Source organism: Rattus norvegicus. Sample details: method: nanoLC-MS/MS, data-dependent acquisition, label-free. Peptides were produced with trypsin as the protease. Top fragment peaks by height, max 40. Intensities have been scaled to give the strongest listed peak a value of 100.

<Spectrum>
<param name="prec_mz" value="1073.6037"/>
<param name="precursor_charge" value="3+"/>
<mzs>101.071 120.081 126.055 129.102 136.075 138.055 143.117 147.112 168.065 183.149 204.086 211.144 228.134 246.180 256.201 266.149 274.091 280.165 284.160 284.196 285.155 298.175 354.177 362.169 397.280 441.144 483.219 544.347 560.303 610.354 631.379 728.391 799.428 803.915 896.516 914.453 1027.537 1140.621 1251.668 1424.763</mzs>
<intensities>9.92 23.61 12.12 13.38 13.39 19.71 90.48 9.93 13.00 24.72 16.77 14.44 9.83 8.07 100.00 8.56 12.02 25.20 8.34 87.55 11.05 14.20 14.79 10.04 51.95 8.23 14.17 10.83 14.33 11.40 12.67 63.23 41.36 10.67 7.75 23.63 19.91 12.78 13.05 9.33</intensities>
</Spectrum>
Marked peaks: 101.071 immonium Q; 120.081 immonium F; 129.102 y1-H2O+; 143.117 a1+; 147.112 y1+; 183.149 internal PL-CO; 211.144 internal PL; 228.134 internal NL; 246.180 y2+; 256.201 a2+; 266.149 internal PSV-H2O; 280.165 internal PLS-H2O; 284.160 internal PSV; 284.196 b2+; 285.155 internal NLG; 298.175 internal PLS; 354.177 internal PAGQ; 397.280 b3+; 483.219 internal PAGQE; 544.347 b4+; 560.303 y5+; 610.354 internal PSVVNL; 631.379 b5+; 728.391 y7+; 799.428 y8+; 896.516 b8-H2O+; 914.453 y9+; 1027.537 y10+; 1140.621 y11+; 1424.763 y14+
Assignment: [Carbamidomethyl]-LLLFSPSVVNLGTPLSVGVQLLDAPAGQEVK (prob. 40%) or something unlisted (prob. 60%)